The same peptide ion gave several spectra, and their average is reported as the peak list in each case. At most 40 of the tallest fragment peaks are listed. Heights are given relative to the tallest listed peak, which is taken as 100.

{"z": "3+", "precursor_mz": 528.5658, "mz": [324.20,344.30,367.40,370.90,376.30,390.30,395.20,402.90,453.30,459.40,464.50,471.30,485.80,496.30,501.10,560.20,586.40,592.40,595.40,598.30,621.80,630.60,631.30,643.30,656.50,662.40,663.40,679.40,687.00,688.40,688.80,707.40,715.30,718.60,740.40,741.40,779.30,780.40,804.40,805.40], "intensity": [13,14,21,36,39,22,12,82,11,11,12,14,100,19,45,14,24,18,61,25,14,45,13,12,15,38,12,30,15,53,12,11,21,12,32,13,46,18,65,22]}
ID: Q(pyro)PDAM(ox)THPDGM(ox)QIK
Assignment confidence: 0.99
Competing matches: none
Monoisotopic mass: 1582.6756 Da; Intensity explained: 33%; Source protein: DNA-binding transcriptional dual regulator CRP (crp, P0ACJ8); Residues: 154-167; Order not shown by the fragments: Q1-P2, M5-T6, G10-K14
Fragment annotation: [(324.20, "b3+"), (395.20, "b4+"), (402.90, "y7++"), (471.30, "y8++"), (592.40, "y5+"), (595.40, "y10++"), (643.30, "b6+"), (688.40, "y12++"), (707.40, "y6+"), (804.40, "y7+"), (805.40, "y7+ isotope")]

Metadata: The sample under study is from Escherichia coli. Ion dissociation was performed by CID. The fragment scans are low resolution (about ±0.5 m/z).